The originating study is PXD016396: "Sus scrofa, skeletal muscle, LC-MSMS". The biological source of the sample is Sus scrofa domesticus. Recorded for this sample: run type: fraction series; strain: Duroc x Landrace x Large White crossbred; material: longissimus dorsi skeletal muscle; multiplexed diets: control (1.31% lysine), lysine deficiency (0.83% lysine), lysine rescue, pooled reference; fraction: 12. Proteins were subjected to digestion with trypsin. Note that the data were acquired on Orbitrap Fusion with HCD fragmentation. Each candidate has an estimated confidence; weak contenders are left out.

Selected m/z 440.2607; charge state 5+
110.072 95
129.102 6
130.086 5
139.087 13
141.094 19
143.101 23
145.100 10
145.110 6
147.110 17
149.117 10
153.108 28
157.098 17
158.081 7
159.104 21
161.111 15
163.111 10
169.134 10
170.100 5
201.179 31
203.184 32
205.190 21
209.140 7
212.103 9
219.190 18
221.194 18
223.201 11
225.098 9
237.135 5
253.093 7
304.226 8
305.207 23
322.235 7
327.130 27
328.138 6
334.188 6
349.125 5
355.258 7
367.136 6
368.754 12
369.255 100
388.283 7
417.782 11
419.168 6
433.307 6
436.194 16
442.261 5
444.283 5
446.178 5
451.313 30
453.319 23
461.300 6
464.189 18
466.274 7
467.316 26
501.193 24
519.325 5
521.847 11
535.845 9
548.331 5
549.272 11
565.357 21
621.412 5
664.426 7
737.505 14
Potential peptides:
1. [iTRAQ8plex]-K[iTRAQ8plex]PVHPNDHVNK[iTRAQ8plex] (confidence 99%)
PTMs: an iTRAQ 8-plex tag on the N-terminus, an iTRAQ 8-plex tag on K1 and an iTRAQ 8-plex tag on K11 | Calculated monoisotopic mass: 2196.2895 Da | Mass error: -10.2 ppm | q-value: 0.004 | Measured neutral mass: 2196.267 Da
Fragment assignments:
y1 +K[iTRAQ8plex]	451.31
y2 +N	565.36
y3 +V	664.43
b1 +[iTRAQ8plex]-K[iTRAQ8plex]	737.51
b1++	369.26
b2++ +P	417.78
b3++ +V	467.32
b4++ +H	535.85
b7+++ +PND	466.27
y1-H2O	433.31
y2-NH3	548.33
Imm-H	110.07
tag ion	305.21